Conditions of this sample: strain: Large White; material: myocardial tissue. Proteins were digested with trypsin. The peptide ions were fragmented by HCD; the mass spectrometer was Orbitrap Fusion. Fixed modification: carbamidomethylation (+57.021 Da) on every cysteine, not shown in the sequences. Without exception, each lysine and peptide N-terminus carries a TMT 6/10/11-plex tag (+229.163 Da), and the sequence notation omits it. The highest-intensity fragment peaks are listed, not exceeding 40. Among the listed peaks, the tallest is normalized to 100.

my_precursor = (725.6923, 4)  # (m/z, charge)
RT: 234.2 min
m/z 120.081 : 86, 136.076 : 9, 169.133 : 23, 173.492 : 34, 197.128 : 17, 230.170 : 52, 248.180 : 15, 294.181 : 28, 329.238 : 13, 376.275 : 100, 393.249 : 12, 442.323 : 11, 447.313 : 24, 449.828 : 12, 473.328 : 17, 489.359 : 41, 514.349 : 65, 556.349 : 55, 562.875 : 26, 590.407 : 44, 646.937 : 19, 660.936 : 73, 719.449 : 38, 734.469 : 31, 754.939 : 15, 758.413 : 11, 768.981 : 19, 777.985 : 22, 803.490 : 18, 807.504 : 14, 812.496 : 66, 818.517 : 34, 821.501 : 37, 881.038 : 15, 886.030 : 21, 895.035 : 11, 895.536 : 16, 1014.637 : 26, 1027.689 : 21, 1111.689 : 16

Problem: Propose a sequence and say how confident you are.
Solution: VIVKEPPVFSSFPPVVETLK
P(correct): 99%

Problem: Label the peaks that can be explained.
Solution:
immonium F: 120.081
int PV-28: 169.133
int PV: 197.128
intact tag: 230.170
int PPV: 294.181
b1: 329.238
y1: 376.275
int PPVV: 393.249
b2: 442.323
b4^2: 449.828
y2: 489.359
b5^2: 514.349
y8^2: 556.349
b6^2: 562.875
y3: 590.407
b8^2: 660.936
y4: 719.449
b9^2: 734.469
b10-18^2: 768.981
b10^2: 777.985
b11-18^2: 812.496
y5: 818.517
b11^2: 821.501
b12-18^2: 886.030
b12^2: 895.035
b12^2 iso1: 895.536
y7: 1014.637
b5: 1027.689
y8: 1111.689

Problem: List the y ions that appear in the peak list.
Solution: y1, y2, y3, y4, y5, y7 and y8.

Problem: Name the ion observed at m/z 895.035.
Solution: Identity of m/z 895.035: b12^2 - the first 12 residues (VIVKEPPVFSSF), charge 2+.

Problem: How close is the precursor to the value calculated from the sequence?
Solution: The theoretical m/z is 725.6933, which gives an error of -1.4 ppm.

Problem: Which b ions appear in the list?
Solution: b1, b2, b4, b5, b6, b8, b9, b10, b11 and b12.